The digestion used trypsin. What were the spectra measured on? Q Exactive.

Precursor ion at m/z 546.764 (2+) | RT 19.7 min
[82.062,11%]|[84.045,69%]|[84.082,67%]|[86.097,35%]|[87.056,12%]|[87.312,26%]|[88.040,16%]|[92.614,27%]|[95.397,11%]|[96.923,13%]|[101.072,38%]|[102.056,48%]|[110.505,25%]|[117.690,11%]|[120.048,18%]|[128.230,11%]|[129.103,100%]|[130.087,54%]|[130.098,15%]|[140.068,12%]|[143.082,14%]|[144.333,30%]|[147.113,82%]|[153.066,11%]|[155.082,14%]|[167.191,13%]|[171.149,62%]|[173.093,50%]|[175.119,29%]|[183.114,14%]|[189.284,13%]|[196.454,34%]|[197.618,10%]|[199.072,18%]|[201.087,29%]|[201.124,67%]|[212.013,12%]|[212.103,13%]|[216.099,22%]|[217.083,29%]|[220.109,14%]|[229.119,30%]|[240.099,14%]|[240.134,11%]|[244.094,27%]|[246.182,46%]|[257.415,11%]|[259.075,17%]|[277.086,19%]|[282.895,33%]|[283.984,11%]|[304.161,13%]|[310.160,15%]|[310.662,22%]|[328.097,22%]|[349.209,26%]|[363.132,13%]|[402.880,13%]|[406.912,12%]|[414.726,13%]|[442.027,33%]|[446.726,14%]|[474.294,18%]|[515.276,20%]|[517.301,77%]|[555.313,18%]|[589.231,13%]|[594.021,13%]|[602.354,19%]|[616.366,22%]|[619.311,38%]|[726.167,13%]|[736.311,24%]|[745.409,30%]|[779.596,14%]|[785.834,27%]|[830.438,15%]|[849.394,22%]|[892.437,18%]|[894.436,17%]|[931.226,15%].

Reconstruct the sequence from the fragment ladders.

The precursor appears at m/z 546.764 with charge 2+; its neutral mass is 1091.513 Da.

The y series goes from the C-terminus, and its starting value is water plus a proton (19.018):
y1 147.113: +128.095 = K
y3 349.209: +202.096 = a gap consistent with A + M, or T + T
y5 517.301: +168.092 = a gap consistent with A + P
y6 616.366: +99.065 = V
y7 745.409: +129.043 = E
y8 892.437: +147.028 = M(+15.99)
Difference between MH+ and the last y ion: 200.08 = a gap consistent with A + E

Putting the steps together: [gap 200.08]M[Oxidation]EV[gap 168.092][gap 202.096]K. This is not a full sequence.

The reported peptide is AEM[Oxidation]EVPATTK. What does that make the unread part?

200.08 = AE (calculated 200.080)
168.092 = PA (calculated 168.090)
202.096 = TT (calculated 202.095)
The whole peptide comes to 1091.517 Da, against 1091.513 measured.

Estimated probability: 0.99
Fragment annotation: 147.113: y1, 349.209: y3, 517.301: y5, 616.366: y6, 745.409: y7, 892.437: y8, 446.726: y8++, 201.087: b2, 129.103: y1-H2O, 130.087: y1-NH3, 414.726: y8-CH4SO++, 173.093: a2, 84.045: E-H2O immonium, 84.082: K-NH3 immonium, 102.056: E immonium